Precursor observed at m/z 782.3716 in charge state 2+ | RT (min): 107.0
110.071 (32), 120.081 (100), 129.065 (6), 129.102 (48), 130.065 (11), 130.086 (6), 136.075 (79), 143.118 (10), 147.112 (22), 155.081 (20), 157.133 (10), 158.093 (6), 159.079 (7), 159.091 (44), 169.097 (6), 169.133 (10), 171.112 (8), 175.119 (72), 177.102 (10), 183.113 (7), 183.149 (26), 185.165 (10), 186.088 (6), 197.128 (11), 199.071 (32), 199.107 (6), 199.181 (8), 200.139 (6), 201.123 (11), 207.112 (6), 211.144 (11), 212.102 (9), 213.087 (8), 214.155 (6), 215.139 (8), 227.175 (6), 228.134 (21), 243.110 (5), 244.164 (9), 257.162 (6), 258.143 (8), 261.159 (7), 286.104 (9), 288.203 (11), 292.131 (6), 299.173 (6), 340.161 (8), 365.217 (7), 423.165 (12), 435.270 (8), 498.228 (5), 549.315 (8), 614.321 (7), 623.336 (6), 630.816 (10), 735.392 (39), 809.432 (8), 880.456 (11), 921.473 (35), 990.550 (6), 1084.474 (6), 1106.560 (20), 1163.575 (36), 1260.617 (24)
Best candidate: DTSPGGQWWNFLR
Conf.: near certain, 99%
Other possibilities: none
Modifications: none
Elemental formula: C72H98N20O20
Monoisotopic mass: 1562.7266 Da
Explained intensity: 50%
Source protein: Ephrin type-A receptor 1 (EPHA1, P21709)
Protein's organism: Homo sapiens
Precursor neutral mass: 1562.729 Da
Fragment matches:
immonium F 120.08
y1 175.12
immonium W 159.09
y5 735.39
y9 1163.58
y6 921.47
b2-H2O 199.07
y10 1260.62
y8 1106.56
int PG 155.08
y2 288.20
y10^2 630.82
int PGG 212.10
b3-H2O 286.10
y4 549.32
y3 435.27
int PGGQ 340.16
int FL 261.16
int GQ 186.09
y1-NH3 158.09
int GGQ 243.11

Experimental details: The sample was sourced from Homo sapiens. Sample conditions: strain: VM-CUB-1; material: cultured cells; genotype: empty vector control; health: urothelial carcinoma; medium: DMEM GlutaMAX with 10% fetal calf serum. enzyme=trypsin. Data were collected with HCD fragmentation on Q Exactive.